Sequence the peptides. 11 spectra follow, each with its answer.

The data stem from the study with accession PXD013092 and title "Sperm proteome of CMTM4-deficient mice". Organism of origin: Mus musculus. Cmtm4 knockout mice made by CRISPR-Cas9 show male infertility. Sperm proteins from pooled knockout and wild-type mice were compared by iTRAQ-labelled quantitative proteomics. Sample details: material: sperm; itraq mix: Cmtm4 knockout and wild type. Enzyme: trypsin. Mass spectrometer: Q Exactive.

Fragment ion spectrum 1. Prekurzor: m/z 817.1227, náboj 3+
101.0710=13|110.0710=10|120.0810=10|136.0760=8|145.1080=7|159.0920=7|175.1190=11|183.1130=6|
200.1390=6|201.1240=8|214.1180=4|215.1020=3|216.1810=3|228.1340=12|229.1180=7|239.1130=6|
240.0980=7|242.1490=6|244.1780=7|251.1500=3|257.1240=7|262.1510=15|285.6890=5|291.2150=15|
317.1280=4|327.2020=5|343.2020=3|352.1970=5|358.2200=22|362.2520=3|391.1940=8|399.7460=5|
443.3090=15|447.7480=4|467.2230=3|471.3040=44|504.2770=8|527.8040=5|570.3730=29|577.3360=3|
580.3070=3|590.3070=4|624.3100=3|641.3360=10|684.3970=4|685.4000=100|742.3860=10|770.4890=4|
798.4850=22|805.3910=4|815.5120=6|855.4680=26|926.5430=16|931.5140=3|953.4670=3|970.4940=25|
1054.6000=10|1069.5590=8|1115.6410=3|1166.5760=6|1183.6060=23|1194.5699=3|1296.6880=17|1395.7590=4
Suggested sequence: [iTRAQ4plex]-VNIVDLQQVINVDLTHIESR (firm, 99%)
Share of listed intensity explained: 83%
Bonds covered: 19 of 19
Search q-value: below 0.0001
Protein's organism: Mus musculus
Order not shown by the fragments: none
Peak annotations: immonium Q 101.07, immonium H 110.07, tag ion 145.11, y1 175.12, internal NI-CO 200.14, internal DL-CO 201.12, internal NV 214.12, internal VD 215.10, a1 216.18, internal NI 228.13, internal DL 229.12, internal TH 239.11, internal LQ 242.15, b1 244.18, internal HI 251.15, internal QQ 257.12, y2 262.15, internal NIV 327.20, internal LTH 352.20, b2 358.22, y3 391.19, a3 443.31, internal DLTH 467.22, b3 471.30, y4 504.28, b4 570.37, y5-NH3 624.31, y5 641.34, b5 685.40, y6 742.39, a6 770.49, b6 798.49, y7 855.47, b7 926.54, y8-NH3 953.47, y8 970.49, b8 1054.60, y9 1069.56, y10-NH3 1166.58, y10 1183.61, y11 1296.69, y12 1395.76

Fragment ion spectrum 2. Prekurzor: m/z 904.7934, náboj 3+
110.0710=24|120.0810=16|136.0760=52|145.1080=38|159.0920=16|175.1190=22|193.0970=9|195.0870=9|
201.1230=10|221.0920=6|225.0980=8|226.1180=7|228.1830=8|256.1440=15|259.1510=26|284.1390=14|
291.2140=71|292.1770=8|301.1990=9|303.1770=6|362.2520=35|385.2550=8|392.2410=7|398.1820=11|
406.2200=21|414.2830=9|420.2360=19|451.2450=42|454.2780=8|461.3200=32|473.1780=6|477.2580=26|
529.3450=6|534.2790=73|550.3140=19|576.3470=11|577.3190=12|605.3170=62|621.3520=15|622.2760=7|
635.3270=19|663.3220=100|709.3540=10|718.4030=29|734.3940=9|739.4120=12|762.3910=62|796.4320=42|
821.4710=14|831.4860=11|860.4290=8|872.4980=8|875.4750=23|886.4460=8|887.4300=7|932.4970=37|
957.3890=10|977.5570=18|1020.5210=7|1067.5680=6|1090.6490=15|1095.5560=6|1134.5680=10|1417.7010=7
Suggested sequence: [iTRAQ4plex]-NFAGEVLGYVTPWNSHGYDVAK[iTRAQ4plex] (firm, 99%)
Share of listed intensity explained: 69%
Bonds covered: 18 of 21
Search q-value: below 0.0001
Protein's organism: Mus musculus
Order not shown by the fragments: V10-T11, P12-W13, S15-H16
Peak annotations: immonium H 110.07, immonium F 120.08, immonium Y 136.08, tag ion 145.11, immonium W 159.09, internal GY-CO 193.10, internal HG 195.09, internal VT 201.12, internal GY 221.09, internal SH 225.10, internal PW-CO 256.14, b1 259.15, internal PW 284.14, y1 291.21, y2 362.25, internal PWN 398.18, b2 406.22, y3 461.32, internal HGYD 473.18, b3 477.26, b4 534.28, y4 576.35, internal PWNSH 622.28, a5 635.33, b5 663.32, y11^2+ 709.35, a6 734.39, y5 739.41, b6 762.39, y6 796.43, b7 875.48, b8 932.50, y8 1020.52, a9 1067.57, b9 1095.56, y9 1134.57, y11 1417.70

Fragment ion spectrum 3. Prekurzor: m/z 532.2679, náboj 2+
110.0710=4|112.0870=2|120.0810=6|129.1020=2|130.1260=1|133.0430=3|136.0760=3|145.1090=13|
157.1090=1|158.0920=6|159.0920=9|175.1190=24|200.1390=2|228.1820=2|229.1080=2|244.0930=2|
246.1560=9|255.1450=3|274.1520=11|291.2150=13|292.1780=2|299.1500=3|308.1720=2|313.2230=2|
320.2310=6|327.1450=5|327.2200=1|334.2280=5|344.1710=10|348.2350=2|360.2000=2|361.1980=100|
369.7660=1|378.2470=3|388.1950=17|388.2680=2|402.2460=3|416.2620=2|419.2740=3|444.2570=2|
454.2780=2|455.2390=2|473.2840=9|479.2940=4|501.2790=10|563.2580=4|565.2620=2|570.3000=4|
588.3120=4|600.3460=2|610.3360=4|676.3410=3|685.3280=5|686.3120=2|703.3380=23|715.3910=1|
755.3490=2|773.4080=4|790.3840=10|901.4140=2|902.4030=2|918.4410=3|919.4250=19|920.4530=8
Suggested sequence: [iTRAQ4plex]-ENISDWR (firm, 99%)
Share of listed intensity explained: 66%
Bonds covered: 6 of 6
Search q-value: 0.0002
Protein's organism: Mus musculus
Order not shown by the fragments: none
Peak annotations: immonium R-NH3 112.09, tag ion 145.11, y1-H2O 157.11, y1-NH3 158.09, immonium W 159.09, y1 175.12, a1 246.16, b1 274.15, y2-NH3 344.17, a2 360.20, y2 361.20, b2 388.20, a3 473.28, b3 501.28, y4 563.26, b4-H2O 570.30, b4 588.31, y5 676.34, b5-H2O 685.33, b5-NH3 686.31, b5 703.34, y6 790.38

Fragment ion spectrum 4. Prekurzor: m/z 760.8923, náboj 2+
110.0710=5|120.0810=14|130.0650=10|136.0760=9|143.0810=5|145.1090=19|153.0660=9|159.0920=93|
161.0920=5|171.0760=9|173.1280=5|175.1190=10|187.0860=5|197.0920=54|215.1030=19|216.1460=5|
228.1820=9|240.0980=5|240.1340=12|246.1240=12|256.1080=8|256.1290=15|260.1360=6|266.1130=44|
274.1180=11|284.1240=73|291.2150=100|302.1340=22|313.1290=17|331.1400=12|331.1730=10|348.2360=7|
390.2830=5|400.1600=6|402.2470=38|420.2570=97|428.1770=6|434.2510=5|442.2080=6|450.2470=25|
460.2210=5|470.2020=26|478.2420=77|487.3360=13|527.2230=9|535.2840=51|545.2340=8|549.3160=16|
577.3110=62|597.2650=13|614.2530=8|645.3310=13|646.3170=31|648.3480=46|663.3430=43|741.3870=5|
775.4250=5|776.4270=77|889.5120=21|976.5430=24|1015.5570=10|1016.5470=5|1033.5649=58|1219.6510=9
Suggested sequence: [Acetyl]-ATSWGSILQDEK[iTRAQ4plex] (firm, 99%)
Share of listed intensity explained: 66%
Bonds covered: 10 of 11
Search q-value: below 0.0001
Protein's organism: Mus musculus
Order not shown by the fragments: A1-T2
Peak annotations: tag ion 145.11, immonium W 159.09, b2-H2O 197.09, b2 215.10, internal SW-CO 246.12, internal SW-H2O 256.11, internal SW 274.12, b3-H2O 284.12, y1 291.22, b3 302.13, internal SWG-H2O 313.13, internal SWG 331.14, y2-H2O 402.25, y2 420.26, b4-H2O 470.20, b5-H2O 527.22, y3 535.28, b5 545.23, b6-H2O 614.25, y4-H2O 645.33, y4-NH3 646.32, y4 663.34, y5 776.43, y6 889.51, y7 976.54, y8-H2O 1015.56, y8-NH3 1016.55, y8 1033.56, y9 1219.65

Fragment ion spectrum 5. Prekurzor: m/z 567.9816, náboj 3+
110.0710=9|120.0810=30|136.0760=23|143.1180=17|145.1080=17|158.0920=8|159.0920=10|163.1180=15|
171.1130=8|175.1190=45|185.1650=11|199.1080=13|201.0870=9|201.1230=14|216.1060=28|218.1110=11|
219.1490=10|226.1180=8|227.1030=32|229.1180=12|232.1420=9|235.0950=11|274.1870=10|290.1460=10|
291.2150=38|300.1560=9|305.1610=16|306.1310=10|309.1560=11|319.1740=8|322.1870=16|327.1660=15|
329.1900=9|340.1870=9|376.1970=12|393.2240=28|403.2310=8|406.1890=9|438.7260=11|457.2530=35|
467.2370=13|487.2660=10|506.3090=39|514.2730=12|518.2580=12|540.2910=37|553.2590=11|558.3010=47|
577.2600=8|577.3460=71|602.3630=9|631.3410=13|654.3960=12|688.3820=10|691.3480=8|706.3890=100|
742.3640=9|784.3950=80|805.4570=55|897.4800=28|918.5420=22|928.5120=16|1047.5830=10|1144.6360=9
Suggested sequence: [iTRAQ4plex]-SPQTPELVEALAFR (firm, 99%)
Share of listed intensity explained: 70%
Bonds covered: 12 of 13
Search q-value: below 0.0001
Protein's organism: Mus musculus
Order not shown by the fragments: P2-Q3
Peak annotations: immonium F 120.08, tag ion 145.11, y1-NH3 158.09, internal TP-CO 171.11, y1 175.12, internal TP 199.11, internal EA 201.09, internal VE-CO 201.12, internal PQ 226.12, internal PE 227.10, internal VE 229.12, b1 232.14, internal VEA 300.16, y2-NH3 305.16, internal PQT-H2O 309.16, y2 322.19, internal PQT 327.17, internal PEL 340.19, y3-NH3 376.20, y3 393.22, y7^2+ 403.23, b3 457.25, y4 506.31, b4-H2O 540.29, internal PQTPE 553.26, b4 558.30, y5 577.35, y6-H2O 688.38, y6 706.39, b6 784.40, y7 805.46, b7 897.48, y8 918.54, y9 1047.58, y10 1144.64

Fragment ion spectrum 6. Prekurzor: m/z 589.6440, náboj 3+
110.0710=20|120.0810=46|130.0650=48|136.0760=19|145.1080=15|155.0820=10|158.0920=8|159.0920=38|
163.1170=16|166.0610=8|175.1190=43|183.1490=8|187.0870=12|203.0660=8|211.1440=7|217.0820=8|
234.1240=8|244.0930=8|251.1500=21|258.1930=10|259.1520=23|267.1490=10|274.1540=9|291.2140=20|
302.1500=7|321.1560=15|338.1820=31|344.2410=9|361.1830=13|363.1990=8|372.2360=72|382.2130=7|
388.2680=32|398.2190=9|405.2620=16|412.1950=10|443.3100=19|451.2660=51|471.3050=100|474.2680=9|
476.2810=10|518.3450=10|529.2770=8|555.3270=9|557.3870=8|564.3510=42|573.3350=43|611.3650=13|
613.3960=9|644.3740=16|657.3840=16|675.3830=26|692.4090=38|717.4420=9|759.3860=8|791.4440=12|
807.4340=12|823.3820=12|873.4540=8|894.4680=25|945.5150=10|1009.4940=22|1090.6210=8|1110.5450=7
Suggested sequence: [iTRAQ4plex]-NLVWTDSDQLLYR (firm, 99%)
Share of listed intensity explained: 55%
Bonds covered: 12 of 12
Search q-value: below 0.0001
Protein's organism: Mus musculus
Order not shown by the fragments: none
Peak annotations: immonium Y 136.08, tag ion 145.11, y1-NH3 158.09, immonium W 159.09, y1 175.12, internal DS 203.07, internal TD 217.08, internal DQ 244.09, b1 259.15, y2-NH3 321.16, y2 338.18, a2 344.24, b2 372.24, a3 443.31, y3 451.27, b3 471.31, y4 564.35, b4 657.38, y5-NH3 675.38, y5 692.41, y6 807.43, b6 873.45, y7 894.47, y8 1009.49, y9 1110.55

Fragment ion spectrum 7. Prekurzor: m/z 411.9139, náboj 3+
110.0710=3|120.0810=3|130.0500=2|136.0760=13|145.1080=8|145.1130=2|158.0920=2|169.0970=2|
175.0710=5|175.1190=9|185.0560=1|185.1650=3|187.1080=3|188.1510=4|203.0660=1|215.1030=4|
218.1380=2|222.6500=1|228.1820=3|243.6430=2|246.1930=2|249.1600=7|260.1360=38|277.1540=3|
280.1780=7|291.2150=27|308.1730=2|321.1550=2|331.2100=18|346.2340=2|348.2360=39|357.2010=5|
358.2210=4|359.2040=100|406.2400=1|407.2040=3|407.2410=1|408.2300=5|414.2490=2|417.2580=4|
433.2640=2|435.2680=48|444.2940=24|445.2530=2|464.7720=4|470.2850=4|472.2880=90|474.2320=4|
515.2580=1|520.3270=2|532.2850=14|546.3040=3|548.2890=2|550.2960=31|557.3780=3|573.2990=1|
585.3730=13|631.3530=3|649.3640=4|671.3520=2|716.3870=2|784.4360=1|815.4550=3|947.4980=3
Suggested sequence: [iTRAQ4plex]-DVIIVDSGK[iTRAQ4plex] (firm, 99%)
Share of listed intensity explained: 79%
Bonds covered: 8 of 8
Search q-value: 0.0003
Protein's organism: Mus musculus
Order not shown by the fragments: none
Peak annotations: tag ion 145.11, internal DS-CO 175.07, internal DS-H2O 185.06, internal VD-CO 187.11, internal DS 203.07, internal VD 215.10, y3^2+ 218.14, b1 260.14, y1 291.22, a2 331.21, y2 348.24, b2 359.20, p-NH3^3+ 406.24, y3-H2O 417.26, y3 435.27, a3 444.29, b3 472.29, y4-H2O 532.29, y4 550.30, a4 557.38, b4 585.37, y5-H2O 631.35, y5 649.36

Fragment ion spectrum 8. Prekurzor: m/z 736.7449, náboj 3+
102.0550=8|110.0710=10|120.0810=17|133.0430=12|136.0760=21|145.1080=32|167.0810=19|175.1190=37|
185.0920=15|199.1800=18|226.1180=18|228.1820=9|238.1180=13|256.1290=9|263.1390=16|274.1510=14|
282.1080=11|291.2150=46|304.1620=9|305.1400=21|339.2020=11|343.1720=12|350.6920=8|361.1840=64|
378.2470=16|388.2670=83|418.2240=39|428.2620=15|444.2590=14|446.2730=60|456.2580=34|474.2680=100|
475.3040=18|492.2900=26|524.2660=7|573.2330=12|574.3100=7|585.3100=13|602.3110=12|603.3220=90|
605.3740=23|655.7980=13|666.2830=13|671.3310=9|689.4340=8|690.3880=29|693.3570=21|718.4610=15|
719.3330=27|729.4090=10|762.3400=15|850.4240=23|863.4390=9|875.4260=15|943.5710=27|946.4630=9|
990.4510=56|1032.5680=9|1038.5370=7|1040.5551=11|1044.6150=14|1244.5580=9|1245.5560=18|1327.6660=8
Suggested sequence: [iTRAQ4plex]-LSGSNPYTTVTPQIINSK[iTRAQ4plex] (firm, 99%)
Share of listed intensity explained: 25%
Bonds covered: 9 of 17
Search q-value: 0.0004
Protein's organism: Mus musculus
Order not shown by the fragments: L1-N5, P6-Y7, T8-V10, P12-Q13
Peak annotations: immonium Y 136.08, tag ion 145.11, y1 291.22, internal PQI 339.20, y2 378.25, y3 492.29, b5-H2O 585.31, b5 603.32, y4 605.37, y5 718.46, b7 863.44, y7 943.57, y8 1044.62

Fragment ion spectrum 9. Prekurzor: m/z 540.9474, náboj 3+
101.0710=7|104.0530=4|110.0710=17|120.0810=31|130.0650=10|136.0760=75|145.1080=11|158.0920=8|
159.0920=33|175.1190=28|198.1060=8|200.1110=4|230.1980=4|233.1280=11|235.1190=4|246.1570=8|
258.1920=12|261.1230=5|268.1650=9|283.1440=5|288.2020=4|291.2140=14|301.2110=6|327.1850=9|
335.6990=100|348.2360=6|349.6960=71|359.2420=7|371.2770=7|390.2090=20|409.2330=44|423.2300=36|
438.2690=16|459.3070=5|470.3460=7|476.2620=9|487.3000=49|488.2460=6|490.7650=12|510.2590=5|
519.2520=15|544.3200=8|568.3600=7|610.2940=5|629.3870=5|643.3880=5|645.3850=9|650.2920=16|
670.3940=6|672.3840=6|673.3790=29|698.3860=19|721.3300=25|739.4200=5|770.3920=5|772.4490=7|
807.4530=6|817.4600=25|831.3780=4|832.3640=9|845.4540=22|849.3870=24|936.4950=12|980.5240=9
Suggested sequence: [iTRAQ4plex]-TIQWVQAMEGSAR (firm, 99%)
Share of listed intensity explained: 31%
Bonds covered: 10 of 12
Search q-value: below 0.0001
Protein's organism: Mus musculus
Order not shown by the fragments: G10-A12
Peak annotations: immonium Q 101.07, immonium M 104.05, tag ion 145.11, y1-NH3 158.09, immonium W 159.09, y1 175.12, b1 246.16, b2 359.24, y4 390.21, a3 459.31, b3 487.30, y5 519.25, a4 645.39, y6 650.29, b4 673.38, y7 721.33, b5 772.45, y8-H2O 831.38, y8-NH3 832.36, y8 849.39

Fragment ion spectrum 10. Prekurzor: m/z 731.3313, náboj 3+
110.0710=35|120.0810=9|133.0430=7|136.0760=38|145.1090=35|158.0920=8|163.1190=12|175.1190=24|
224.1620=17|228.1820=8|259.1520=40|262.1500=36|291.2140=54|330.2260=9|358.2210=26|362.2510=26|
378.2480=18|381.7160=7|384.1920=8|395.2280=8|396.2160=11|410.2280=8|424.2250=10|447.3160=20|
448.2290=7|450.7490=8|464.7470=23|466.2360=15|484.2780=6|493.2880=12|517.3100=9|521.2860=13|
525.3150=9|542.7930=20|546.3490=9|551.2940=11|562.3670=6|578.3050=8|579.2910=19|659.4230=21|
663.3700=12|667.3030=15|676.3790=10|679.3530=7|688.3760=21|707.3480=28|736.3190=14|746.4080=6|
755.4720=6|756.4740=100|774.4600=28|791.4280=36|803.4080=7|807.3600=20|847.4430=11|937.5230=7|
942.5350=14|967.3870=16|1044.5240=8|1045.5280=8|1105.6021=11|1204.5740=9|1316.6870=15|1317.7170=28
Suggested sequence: [iTRAQ4plex]-AYSPLGGGAGSYC[Carbamidomethyl]ASSNADSR (good, 90%)
Share of listed intensity explained: 23%
Bonds covered: 8 of 20
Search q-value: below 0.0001
Protein's organism: Mus musculus
Order not shown by the fragments: A1-S3, P4-L5, A9-Y12, S15-D19
Peak annotations: immonium C(cam) 133.04, immonium Y 136.08, tag ion 145.11, y1-NH3 158.09, y1 175.12, y2 262.15, b3-H2O 448.23, b3 466.24, b5 676.38, y7 736.32, y8 807.36, b8 847.44, y9 967.39, b11-H2O 1044.52, b11-H2O 13C 1045.53

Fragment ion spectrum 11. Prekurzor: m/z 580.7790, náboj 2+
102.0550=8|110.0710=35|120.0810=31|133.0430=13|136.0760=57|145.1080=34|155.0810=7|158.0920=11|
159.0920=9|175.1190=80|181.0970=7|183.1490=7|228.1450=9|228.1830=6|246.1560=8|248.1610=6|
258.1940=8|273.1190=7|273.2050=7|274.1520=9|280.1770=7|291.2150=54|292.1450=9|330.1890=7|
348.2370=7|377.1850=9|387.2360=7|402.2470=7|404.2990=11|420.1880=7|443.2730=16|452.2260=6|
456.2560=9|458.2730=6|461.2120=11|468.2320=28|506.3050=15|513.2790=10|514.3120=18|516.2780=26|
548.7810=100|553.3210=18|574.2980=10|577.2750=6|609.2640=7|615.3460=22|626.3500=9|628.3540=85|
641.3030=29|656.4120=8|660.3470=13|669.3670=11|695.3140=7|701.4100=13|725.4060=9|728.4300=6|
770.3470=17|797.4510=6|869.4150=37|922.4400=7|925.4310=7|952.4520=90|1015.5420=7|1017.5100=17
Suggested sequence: [iTRAQ4plex]-M[Oxidation]VEGFFDR (firm, 99%)
Share of listed intensity explained: 35%
Bonds covered: 5 of 7
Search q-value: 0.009
Protein's organism: Mus musculus
Order not shown by the fragments: F5-D7
Peak annotations: immonium E 102.06, immonium F 120.08, tag ion 145.11, y1-NH3 158.09, y1 175.12, y2-NH3 273.12, b1 292.15, y3-NH3 420.19, b3-CH4SO 456.26, b4-CH4SO 513.28, p-CH4SO^2+ 548.78, b4 577.28, y5 641.30, b5-CH4SO 660.35, y6 770.35, y7 869.42, b7-CH4SO 922.44